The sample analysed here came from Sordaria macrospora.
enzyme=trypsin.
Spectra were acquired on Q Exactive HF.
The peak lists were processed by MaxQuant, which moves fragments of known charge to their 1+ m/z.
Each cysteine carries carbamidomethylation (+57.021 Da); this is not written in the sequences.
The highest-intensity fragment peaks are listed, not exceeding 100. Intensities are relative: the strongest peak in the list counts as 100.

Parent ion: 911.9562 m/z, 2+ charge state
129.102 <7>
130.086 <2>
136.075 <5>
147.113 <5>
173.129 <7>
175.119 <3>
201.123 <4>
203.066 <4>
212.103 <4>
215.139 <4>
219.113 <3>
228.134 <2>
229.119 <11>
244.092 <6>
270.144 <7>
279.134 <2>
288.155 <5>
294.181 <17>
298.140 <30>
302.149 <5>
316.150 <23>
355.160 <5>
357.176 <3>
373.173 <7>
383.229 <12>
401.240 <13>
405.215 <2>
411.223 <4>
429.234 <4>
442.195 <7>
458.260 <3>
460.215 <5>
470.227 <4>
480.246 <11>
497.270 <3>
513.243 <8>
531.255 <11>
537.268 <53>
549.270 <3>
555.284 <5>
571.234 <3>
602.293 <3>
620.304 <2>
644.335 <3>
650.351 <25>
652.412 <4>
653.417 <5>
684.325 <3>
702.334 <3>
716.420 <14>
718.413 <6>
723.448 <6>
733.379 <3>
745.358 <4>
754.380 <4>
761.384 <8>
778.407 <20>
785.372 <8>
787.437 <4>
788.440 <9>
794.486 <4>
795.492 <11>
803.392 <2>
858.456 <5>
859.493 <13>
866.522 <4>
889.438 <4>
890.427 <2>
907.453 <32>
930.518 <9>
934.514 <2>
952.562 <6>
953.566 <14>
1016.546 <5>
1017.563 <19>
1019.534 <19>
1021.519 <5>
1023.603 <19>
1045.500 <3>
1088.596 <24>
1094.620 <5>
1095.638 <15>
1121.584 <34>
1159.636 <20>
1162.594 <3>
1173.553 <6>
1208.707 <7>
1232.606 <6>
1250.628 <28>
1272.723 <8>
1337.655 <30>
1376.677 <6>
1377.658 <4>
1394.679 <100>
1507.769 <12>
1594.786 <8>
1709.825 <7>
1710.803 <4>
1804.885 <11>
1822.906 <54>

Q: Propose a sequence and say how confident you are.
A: IN[+0.9840]SIGSETLEQIGGEFK, 0.99

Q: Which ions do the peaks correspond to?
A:
- y1-H2O, 129.102
- y1-NH3, 130.086
- y1, 147.113
- a2, 201.123
- internal-N[+0.9840]S, 203.066
- internal-TL, 215.139
- internal-IGG, 228.134
- b2, 229.119
- internal-GGE, 244.092
- a3, 288.155
- y2, 294.181
- b3-H2O, 298.140
- b3, 316.150
- internal-IGGE, 357.176
- internal-N[+0.9840]SIG, 373.173
- a4, 401.240
- y3-H2O, 405.215
- b4-H2O, 411.223
- b4, 429.234
- y4, 480.246
- y5, 537.268
- y6, 650.351
- b7-H2O, 684.325
- b7, 702.334
- y14 2+, 754.380
- y7-NH3, 761.384
- y7, 778.407
- b8-H2O, 785.372
- y8-H2O, 889.438
- y8-NH3, 890.427
- y8, 907.453
- b10, 1045.500
- y10, 1121.584
- b11, 1173.553
- y11-H2O, 1232.606
- y11, 1250.628
- y12, 1337.655
- y13-H2O, 1376.677
- y13-NH3, 1377.658
- y13, 1394.679
- y14, 1507.769
- y15, 1594.786
- y16, 1709.825
- prec, 1822.906

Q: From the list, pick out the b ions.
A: b2, b3, b4, b7, b10 and b11.

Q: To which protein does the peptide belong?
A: Uncharacterized protein (SMACR_05542, A0A8S9A1P9), residues 83 to 99.

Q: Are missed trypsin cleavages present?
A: The peptide contains none.

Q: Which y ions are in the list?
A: y1, y2, y4, y5, y6, y7, y8, y10, y11, y12, y13, y14, y15 and y16.